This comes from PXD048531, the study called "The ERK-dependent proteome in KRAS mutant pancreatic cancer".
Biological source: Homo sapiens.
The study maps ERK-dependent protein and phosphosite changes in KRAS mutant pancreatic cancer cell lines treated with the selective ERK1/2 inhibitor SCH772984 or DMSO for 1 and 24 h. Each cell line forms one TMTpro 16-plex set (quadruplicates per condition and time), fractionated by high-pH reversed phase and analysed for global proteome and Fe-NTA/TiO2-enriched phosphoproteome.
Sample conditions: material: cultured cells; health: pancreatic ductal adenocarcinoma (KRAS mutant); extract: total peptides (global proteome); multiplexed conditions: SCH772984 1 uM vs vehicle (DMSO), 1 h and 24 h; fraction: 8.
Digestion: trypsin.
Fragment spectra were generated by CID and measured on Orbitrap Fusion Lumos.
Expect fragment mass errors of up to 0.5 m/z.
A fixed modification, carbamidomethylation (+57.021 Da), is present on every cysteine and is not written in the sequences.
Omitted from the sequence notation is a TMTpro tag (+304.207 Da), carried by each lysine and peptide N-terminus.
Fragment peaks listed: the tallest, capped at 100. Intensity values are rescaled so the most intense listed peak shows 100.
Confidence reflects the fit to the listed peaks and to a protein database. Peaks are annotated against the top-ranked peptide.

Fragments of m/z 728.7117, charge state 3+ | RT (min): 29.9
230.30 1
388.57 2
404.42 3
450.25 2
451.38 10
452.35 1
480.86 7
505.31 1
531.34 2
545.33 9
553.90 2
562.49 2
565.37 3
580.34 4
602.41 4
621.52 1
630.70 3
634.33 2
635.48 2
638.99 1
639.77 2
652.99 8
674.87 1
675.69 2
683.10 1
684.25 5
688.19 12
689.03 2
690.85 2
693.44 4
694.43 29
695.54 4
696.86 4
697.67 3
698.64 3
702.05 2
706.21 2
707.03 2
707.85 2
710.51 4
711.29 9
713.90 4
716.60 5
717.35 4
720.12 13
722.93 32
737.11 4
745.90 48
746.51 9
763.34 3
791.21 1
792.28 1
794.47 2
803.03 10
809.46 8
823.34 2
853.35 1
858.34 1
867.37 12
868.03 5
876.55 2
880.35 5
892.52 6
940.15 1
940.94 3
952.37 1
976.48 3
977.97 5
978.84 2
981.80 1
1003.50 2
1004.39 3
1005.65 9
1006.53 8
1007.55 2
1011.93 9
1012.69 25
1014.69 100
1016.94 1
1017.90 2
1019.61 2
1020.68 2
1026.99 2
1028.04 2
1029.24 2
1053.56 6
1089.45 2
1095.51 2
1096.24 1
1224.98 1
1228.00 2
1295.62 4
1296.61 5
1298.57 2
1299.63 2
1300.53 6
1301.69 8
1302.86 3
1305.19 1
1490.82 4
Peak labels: y1 (451.38); y1 isotope (452.35); b5 2+ (480.86); b6 2+ (545.33); y2 (580.34); b7 2+ (602.41); b8 2+ (652.99); b9 2+ (688.19); y3 (694.43); y3 isotope (695.54); precursor-H2O 3+ (722.93); b10 2+ (745.90); b11 2+ (803.03); y4 (809.46); b12 2+ (867.37); y5 (880.35); b10 (1490.82)
Candidates, best first:
1. CRPLEENTADNEK	firm
Mods: only the fixed ones; Monoisotopic mass: 2183.1138 Da; Precursor mass error: -0.2 ppm; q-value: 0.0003; Protein: E3 SUMO-protein ligase RanBP2 (RANBP2, P49792); Taxon: Homo sapiens; Precursor neutral mass: 2183.113 Da; Order not fixed by the main ion series: C1-E5